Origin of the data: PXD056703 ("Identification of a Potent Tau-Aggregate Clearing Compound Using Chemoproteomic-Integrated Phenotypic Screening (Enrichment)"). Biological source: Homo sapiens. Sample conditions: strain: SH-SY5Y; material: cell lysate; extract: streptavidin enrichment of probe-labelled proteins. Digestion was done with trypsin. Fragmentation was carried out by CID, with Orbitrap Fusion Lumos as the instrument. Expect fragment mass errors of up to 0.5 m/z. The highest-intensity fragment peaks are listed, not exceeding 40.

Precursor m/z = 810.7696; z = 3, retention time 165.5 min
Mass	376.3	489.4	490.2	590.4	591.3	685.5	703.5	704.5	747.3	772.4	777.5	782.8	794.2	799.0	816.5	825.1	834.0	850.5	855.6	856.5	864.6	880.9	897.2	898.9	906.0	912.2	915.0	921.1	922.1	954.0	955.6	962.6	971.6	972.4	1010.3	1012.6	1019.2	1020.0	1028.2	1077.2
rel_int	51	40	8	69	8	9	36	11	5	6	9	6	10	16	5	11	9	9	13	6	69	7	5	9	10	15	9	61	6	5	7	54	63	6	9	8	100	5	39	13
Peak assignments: 376.3 y1 +K[+229.1629], 489.4 y2 +L, 590.4 y3 +T, 703.5 y4 +L, 816.5 y5 +I, 777.5 y12²⁺, 834.0 y13²⁺ +L, 898.9 y14²⁺ +E, 1012.6 y16²⁺ +DL, 1077.2 y17²⁺ +E, 772.4 b13²⁺, 864.6 b15²⁺ +AI, 921.1 b16²⁺ +L, 971.6 b17²⁺ +T, 1028.2 b18²⁺ +L, 685.5 y4-H2O, 825.1 y13-H2O²⁺, 747.3 b6-NH3, 799.0 b14-H2O²⁺, 855.6 b15-H2O²⁺, 912.2 b16-H2O²⁺, 962.6 b17-H2O²⁺, 1019.2 b18-H2O²⁺, 490.2 y2 13C, 591.3 y3 13C, 704.5 y4 13C
ID: YNEDLELEDAIHTAILTLK[+229.1629]
ID confidence: almost certain, 99%
Elemental formula: C106[13C]4H177N24[15N]O36
Monoisotopic mass: 2429.2893 Da
Backbone bonds with an ion: 11 of 18
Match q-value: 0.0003
Protein match: Proteasome subunit alpha type-2 (PSMA2, P25787)
Protein's organism: Homo sapiens